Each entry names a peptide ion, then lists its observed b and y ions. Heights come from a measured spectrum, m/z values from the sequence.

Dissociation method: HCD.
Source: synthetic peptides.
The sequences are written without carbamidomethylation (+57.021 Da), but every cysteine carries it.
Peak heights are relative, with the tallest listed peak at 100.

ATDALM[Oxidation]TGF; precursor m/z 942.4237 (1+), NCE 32
166.086[6] y1
173.092[8] b2
223.108[5] y2
288.119[77] b3
324.155[11] y3
359.156[100] b4
471.191[34] y4
472.240[45] b5
584.275[6] y5
619.276[13] b6
720.323[3] b7

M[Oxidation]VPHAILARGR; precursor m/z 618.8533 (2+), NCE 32
175.119[10] y1
232.140[3] y2
247.111[5] b2
378.746[3] y7²⁺
447.275[5] y8²⁺
481.223[3] b4
495.801[100] y9²⁺
545.336[7] y10²⁺
552.260[4] b5
572.363[4] y5
685.447[4] y6
756.484[7] y7
893.543[4] y8
990.596[9] y9

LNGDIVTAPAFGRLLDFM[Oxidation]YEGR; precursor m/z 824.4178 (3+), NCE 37
175.119[41] y1
228.134[73] b2
232.140[100] y2
285.156[29] b3
361.183[11] y3
400.183[85] b4
513.267[9] b5
524.246[22] y4
818.350[32] y6
844.417[29] y14²⁺
879.935[13] y15²⁺
930.459[44] y16²⁺
979.993[28] y17²⁺
1036.535[9] y18²⁺
1122.560[8] y20²⁺
1159.545[7] y9

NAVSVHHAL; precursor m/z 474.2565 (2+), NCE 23
132.102[5] y1
186.087[53] b2
203.139[4] y2
285.156[44] b3
288.666[1] y5²⁺
332.182[3] y6²⁺
340.198[11] y3
372.188[5] b4
373.191[5] b7²⁺
381.716[30] y7²⁺
408.709[16] b8²⁺
417.235[19] y8²⁺
471.256[1] b5
477.257[17] y4
576.325[11] y5
608.315[3] b6
663.357[100] y6
745.374[4] b7
762.426[61] y7
816.411[1] b8
833.463[3] y8

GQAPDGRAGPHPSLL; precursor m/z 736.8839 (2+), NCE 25
186.087[21] b2
257.124[19] b3
429.271[90] y4
502.785[6] y10²⁺
522.752[31] b11²⁺
560.299[4] y11²⁺
571.279[11] b12²⁺
608.825[76] y12²⁺
614.794[43] b13²⁺
644.344[40] y13²⁺
671.337[93] b14²⁺
682.327[12] b7
810.385[4] b9
1004.564[16] y10
1044.497[100] b11
1119.591[11] y11
1216.643[26] y12
1228.582[21] b13
1287.680[9] y13

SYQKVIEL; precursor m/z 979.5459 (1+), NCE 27
251.103[8] b2
379.161[28] b3
507.256[20] b4
601.392[13] y5
606.325[100] b5
719.409[55] b6
729.451[3] y6
848.451[30] b7

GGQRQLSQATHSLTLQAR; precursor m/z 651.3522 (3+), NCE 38
175.119[26] y1
243.109[2] b3
246.156[2] y2
374.215[5] y3
399.210[10] b4
463.264[13] y8²⁺
487.299[9] y4
527.268[9] b5
582.797[8] b11²⁺
588.346[35] y5
626.313[11] b12²⁺
640.353[16] b6
701.430[40] y6
727.385[16] b7
788.462[100] y7
855.443[21] b8
925.521[31] y8
926.480[27] b9
1026.569[13] y9
1027.528[30] b10